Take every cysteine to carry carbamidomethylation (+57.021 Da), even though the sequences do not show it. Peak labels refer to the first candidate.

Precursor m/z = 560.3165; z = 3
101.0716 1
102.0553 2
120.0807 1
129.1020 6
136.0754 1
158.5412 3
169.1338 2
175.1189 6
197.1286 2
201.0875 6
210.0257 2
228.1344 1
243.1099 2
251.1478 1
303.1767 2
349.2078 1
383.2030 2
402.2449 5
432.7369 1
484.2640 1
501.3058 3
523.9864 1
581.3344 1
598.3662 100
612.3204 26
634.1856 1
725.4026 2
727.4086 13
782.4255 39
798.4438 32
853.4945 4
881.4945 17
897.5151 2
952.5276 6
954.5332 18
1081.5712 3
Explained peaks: immonium Q (101.0716) | immonium E (102.0553) | internal PV-CO (169.1338) | y1 (175.1189) | internal PV (197.1286) | internal AE (201.0875) | internal VQ (228.1344) | internal NQ (243.1099) | y2 (303.1767) | b7-NH3++ (383.2030) | y3 (402.2449) | b8-NH3++ (432.7369) | b4 (484.2640) | y5-NH3 (581.3344) | y5 (598.3662) | b5 (612.3204) | b6 (725.4026) | y6 (727.4086) | b7 (782.4255) | y7 (798.4438) | a8 (853.4945) | b8 (881.4945) | y8 (897.5151) | b9 (952.5276) | y9 (954.5332) | b10 (1081.5712)
Shortlist:
* NRVNQLGVAEPVVQR: 99%
Mods: none | Theoretical neutral mass: 1677.9275 Da | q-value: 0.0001 | Species: Escherichia coli | Stretches of unproven order: N1-N4, P11-V12

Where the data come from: Sampled organism(s): Escherichia coli. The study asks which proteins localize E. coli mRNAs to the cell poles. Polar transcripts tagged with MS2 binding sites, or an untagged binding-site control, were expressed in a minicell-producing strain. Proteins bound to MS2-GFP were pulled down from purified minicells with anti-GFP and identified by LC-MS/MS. Conditions of this sample: strain: chi1488 (minicell-producing); material: minicells (cell poles); extract: anti-GFP pull-down of MS2-GFP-bound RNA, on-bead tryptic digest. The peptides result from digestion with trypsin. For these measurements the instrument was Q Exactive Plus. Fragment m/z values are singly charged equivalents where a charge could be assigned, and as recorded otherwise.